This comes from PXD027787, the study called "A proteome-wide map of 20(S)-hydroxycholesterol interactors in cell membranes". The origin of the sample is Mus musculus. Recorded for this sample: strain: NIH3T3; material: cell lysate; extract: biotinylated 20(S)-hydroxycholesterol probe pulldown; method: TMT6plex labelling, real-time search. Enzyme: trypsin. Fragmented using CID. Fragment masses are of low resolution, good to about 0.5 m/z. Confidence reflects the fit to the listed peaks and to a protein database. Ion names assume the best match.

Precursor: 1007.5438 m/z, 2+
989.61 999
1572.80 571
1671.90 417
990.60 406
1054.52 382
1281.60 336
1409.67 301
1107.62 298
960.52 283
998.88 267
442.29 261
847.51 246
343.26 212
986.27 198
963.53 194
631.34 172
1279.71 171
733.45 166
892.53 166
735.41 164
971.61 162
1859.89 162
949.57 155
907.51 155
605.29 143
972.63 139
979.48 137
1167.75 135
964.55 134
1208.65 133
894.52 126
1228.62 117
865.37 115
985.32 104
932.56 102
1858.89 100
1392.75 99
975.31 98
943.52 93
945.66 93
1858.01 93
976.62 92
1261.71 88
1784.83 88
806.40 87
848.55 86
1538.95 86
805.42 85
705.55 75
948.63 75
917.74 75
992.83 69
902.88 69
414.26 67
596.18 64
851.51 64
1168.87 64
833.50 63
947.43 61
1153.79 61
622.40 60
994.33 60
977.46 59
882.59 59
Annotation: 343.26 b1+, 414.26 a2+, 442.29 b2+, 605.29 b3+, 733.45 b4+, 735.41 y6+, 806.40 y7+, 847.51 b5+, 848.55 b5+ isotope, 907.51 y8+, 932.56 a6+, 943.52 b6-NH3+, 960.52 b6+, 998.88 precursor-H2O++, 1054.52 y9+, 1107.62 b7+, 1167.75 y10+, 1168.87 y10+ isotope, 1208.65 b8+, 1261.71 b9-H2O+, 1279.71 b9+, 1281.60 y11+, 1392.75 b10-H2O+, 1409.67 y12+, 1538.95 b11+, 1572.80 y13+, 1671.90 y14+
Best hit: [+229.1629]-LVYQNIFTAMQAMVR
How sure: 99%
Could also be: none
Calculated monoisotopic mass: 2013.0743 Da | Mass error: -0.6 ppm | Explained intensity: 52% | Bond coverage: 10 of 14 | Source protein: Guanine nucleotide-binding protein subunit alpha-11 (Gna11, P21278)